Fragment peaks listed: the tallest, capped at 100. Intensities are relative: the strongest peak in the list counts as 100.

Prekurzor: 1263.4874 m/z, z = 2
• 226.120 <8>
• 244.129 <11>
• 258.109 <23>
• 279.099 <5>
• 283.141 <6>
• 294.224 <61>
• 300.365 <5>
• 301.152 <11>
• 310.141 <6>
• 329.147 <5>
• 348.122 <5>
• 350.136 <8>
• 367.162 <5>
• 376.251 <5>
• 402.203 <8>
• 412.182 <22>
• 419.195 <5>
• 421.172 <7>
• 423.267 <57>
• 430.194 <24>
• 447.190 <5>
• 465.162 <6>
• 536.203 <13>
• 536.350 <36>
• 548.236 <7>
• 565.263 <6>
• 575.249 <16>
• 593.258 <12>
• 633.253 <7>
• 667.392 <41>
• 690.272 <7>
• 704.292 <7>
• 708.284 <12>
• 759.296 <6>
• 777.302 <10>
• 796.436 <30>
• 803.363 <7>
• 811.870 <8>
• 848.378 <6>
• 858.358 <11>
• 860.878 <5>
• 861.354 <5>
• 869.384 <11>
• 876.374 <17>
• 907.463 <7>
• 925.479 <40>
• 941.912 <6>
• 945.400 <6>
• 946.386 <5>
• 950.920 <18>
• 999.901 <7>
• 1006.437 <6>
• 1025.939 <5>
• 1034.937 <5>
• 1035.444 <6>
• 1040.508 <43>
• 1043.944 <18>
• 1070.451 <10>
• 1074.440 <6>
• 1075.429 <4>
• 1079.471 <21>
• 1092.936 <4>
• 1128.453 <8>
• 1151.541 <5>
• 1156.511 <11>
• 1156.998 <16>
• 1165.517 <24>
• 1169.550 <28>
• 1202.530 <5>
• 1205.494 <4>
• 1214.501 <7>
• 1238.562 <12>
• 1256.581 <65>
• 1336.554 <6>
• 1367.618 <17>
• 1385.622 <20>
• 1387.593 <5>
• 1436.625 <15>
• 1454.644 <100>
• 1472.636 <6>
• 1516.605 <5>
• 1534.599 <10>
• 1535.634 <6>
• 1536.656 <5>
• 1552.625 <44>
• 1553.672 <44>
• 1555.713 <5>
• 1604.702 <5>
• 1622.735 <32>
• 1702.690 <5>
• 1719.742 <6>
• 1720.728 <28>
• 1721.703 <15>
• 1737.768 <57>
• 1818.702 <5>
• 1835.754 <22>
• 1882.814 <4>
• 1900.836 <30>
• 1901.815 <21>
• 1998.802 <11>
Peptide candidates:
#1 TAAGEYDS(ph)VS(ph)ESEDEEMLEIR(+6): medium
#2 TAAGEYDS(ph)VSES(ph)EDEEMLEIR(+6): very low
The peaks do not settle the modification site.
Protein's organism: Homo sapiens
Labelled peaks for the leading candidate: 226.120 (b3-H2O); 244.129 (b3); 258.109 (int(AGE)); 279.099 (int(YD)); 283.141 (b4-H2O); 294.224 (y2); 301.152 (b4); 329.147 (int(AAGE)); 350.136 (int(GEY)); 412.182 (b5-H2O); 421.172 (int(AGEY)); 423.267 (y3); 430.194 (b5); 465.162 (int(GEYD)); 536.350 (y4); 565.263 (a6); 575.249 (b6-H2O); 593.258 (b6); 667.392 (y5); 690.272 (b7-H2O); 708.284 (b7); 777.302 (b8-H3PO4); 796.436 (y6); 876.374 (b9-H3PO4); 907.463 (y7-H2O); 925.479 (y7); 999.901 (y16-H3PO4^2); 1040.508 (y8); 1092.936 (y18-H3PO4^2); 1128.453 (y19-H3PO4^2); 1151.541 (y9-H2O); 1169.550 (y9); 1214.501 (precursor-H3PO4^2); 1238.562 (y10-H2O); 1256.581 (y10); 1367.618 (y11-H2O); 1385.622 (y11); 1454.644 (y12-H3PO4); 1534.599 (y12-H2O); 1552.625 (y12); 1720.728 (y14-H3PO4); 1818.702 (y14); 1835.754 (y15-H3PO4); 1998.802 (y16-H3PO4)

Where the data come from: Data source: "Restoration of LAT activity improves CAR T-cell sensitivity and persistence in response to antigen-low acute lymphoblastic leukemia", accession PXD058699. The analysed material came from Homo sapiens. Experimental condition: strain: Jurkat (CD22BBz CAR clone) co-incubated with NALM6; material: cells; time: 15 min co-incubation; extract: phosphopeptides (TiO2 and Fe-NTA enrichment); fraction: high pH fraction 6. Protease: trypsin. Fragmentation was carried out by HCD, with Q Exactive HF-X as the instrument.